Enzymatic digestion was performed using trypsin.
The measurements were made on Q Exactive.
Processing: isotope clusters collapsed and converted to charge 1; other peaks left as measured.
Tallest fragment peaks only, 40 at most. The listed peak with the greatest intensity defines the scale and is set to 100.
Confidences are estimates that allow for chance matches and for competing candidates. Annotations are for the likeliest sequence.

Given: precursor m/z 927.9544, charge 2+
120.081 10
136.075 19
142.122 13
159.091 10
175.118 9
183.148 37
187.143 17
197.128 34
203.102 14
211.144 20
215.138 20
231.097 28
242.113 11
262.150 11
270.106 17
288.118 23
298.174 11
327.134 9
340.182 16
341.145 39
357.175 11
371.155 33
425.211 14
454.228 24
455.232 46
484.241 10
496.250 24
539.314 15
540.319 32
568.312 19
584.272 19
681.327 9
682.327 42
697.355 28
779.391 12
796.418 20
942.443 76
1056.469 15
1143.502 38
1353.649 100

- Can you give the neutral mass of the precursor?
  Subtract 1.00728 from the m/z and multiply the result by 2: 1853.894 Da.

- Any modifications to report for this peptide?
  No, none to report.

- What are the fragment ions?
  y1 (175.118), y2 (262.150), y3 (425.211), y4 (496.250), y5 (682.327), y7 (942.443), y11 (1353.649), b2 (215.138), b2-H2O (197.128), b5-H2O (484.241), a2 (187.143), int PL-CO (183.148), int TE-CO (203.102), int PL (211.144), int TE (231.097), int TEG-H2O (270.106), int TEG (288.118), int PLS (298.174), Imm-Y (136.075), Imm-W (159.091)

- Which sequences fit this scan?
  ITEGTPLSNPYWAYSR 99%

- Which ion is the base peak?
  The m/z 1353.649 peak is y11, meaning the last 11 residues (PLSNPYWAYSR), charge 1+.

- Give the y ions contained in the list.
  y1, y2, y3, y4, y5, y7 and y11.